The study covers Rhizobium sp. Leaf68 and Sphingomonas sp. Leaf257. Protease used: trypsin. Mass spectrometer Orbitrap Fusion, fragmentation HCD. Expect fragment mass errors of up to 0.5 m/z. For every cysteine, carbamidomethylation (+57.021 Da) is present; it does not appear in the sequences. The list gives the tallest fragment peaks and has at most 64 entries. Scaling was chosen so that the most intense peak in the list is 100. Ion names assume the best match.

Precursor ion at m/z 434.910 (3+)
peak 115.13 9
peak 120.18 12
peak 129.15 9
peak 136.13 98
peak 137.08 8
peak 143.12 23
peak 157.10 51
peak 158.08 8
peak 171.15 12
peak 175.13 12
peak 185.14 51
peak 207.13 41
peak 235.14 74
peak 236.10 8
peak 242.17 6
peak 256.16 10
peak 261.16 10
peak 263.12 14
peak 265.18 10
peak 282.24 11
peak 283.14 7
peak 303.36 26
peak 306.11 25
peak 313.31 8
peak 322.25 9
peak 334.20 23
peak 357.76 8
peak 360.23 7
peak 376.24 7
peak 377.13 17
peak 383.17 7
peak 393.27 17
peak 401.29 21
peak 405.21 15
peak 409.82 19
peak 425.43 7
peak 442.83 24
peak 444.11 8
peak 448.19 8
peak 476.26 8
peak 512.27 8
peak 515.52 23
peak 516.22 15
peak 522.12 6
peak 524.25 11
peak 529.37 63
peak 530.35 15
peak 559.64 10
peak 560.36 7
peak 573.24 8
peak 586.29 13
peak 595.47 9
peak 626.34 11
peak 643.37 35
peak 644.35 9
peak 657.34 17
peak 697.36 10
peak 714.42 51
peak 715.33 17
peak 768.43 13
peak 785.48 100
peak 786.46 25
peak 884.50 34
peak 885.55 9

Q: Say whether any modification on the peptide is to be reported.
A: None.

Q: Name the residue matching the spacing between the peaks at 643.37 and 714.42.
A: The two peaks differ by 71.05; this matches alanine (A), residue mass 71.04.

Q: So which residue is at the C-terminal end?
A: Lysine, symbol K.

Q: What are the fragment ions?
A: 303.36 -> y2 +RK, 529.37 -> y4 +PE, 265.18 -> y4++, 643.37 -> y5 +N, 714.42 -> y6 +A, 357.76 -> y6++, 785.48 -> y7 +A, 393.27 -> y7++, 884.50 -> y8 +V, 442.83 -> y8++, 524.25 -> y9++ +Y, 595.47 -> y11++ +AA, 185.14 -> b2 +IA, 256.16 -> b3 +A, 129.15 -> y1-H2O, 512.27 -> y4-NH3, 626.34 -> y5-NH3, 697.36 -> y6-NH3, 768.43 -> y7-NH3, 401.29 -> b4-H2O, 157.10 -> a2, 136.13 -> imm. Y, 530.35 -> y4 M+1, 644.35 -> y5 M+1, 715.33 -> y6 M+1, 786.46 -> y7 M+1, 885.55 -> y8 M+1

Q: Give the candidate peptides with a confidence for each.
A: IAAYVAANPERK
Reliability: very high, 99%

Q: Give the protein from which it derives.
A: Amidohydrolase family protein (N4G62_14885, A0ABU5LU81, Sphingomonas sanguinis), residues 122 to 133 (shared; other genes: 5).

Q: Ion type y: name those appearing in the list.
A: y2, y4, y5, y6, y7, y8, y9 and y11.

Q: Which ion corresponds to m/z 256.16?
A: m/z 256.16 is identified as b3, representing the first 3 residues (IAA), charge 1+.